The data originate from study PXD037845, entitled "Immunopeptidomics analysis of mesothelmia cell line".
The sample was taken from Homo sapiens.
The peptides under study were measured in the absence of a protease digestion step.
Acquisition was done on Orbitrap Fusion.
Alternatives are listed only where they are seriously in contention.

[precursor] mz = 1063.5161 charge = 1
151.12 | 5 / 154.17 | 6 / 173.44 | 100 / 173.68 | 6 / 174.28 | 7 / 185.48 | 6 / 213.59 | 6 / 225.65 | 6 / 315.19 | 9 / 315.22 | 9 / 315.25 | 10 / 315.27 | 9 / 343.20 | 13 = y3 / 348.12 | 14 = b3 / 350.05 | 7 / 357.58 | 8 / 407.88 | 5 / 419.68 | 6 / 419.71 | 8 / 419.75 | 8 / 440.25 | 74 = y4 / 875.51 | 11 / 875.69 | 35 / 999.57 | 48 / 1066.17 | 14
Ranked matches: {"AEM[Oxidation]IYPPQV": "90%"}
Mods: oxidation on M3
Monoisotopic mass: 1062.5056 Da
Precursor error: +3.0 ppm
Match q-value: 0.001
Measured neutral mass: 1062.509 Da